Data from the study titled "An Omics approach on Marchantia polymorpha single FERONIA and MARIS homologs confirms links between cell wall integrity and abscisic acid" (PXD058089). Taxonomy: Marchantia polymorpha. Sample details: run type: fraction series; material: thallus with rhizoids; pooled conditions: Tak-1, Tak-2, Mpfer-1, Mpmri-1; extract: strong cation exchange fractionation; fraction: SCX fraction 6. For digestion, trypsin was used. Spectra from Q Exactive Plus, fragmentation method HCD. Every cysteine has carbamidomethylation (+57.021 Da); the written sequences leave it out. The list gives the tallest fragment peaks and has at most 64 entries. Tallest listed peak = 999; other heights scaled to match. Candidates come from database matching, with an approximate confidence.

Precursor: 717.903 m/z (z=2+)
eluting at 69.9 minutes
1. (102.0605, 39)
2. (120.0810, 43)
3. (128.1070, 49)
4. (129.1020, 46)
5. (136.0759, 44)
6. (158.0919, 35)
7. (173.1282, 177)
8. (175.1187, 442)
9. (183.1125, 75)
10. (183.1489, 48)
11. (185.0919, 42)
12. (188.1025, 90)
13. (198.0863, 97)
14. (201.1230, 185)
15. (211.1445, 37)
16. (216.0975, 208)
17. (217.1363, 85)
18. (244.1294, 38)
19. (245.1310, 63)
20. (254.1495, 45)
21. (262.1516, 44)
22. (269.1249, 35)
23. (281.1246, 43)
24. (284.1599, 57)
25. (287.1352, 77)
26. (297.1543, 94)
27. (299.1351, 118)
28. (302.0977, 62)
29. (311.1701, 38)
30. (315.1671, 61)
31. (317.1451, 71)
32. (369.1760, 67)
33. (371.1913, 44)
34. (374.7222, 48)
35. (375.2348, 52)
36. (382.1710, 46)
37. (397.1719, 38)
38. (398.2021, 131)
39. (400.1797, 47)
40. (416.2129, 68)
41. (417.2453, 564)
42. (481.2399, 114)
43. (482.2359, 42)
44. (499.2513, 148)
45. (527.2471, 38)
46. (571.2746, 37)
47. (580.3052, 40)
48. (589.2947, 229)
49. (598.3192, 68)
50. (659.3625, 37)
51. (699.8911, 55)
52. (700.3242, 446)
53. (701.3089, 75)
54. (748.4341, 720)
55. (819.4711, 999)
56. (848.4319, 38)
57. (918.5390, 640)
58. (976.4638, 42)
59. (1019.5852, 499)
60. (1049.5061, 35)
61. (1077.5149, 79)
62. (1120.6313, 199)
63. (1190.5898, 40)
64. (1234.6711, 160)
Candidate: VTNTTVAPLYLSR
ID confidence: 0.99
Next best: nothing close
Modified residues: none | Molecular formula: C64H107N17O20 | Calculated mass: 1433.7878 Da | Matched intensity: 66% | Bond coverage: 9 of 12 | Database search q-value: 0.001 | Cleavage: one end was not made by the enzyme | Residues the ladder does not order: V1-T2, P8-Y10
Marked peaks:
136.0759,Imm-Y
158.0919,y1-17
173.1282,a2
175.1187,y1
183.1125,b2-18
183.1489,internal PL-28
188.1025,internal TN-28
198.0863,internal TN-18
201.1230,b2
211.1445,internal PL
216.0975,internal TN
262.1516,y2
297.1543,b3-18
299.1351,internal TNT-18
315.1671,b3
317.1451,internal TNT
374.7222,y6^2
375.2348,y3
398.2021,b4-18
416.2129,b4
499.2513,b5-18
598.3192,b6-18
659.3625,y12-18^2
748.4341,y6
819.4711,y7
918.5390,y8
1019.5852,y9
1120.6313,y10
1234.6711,y11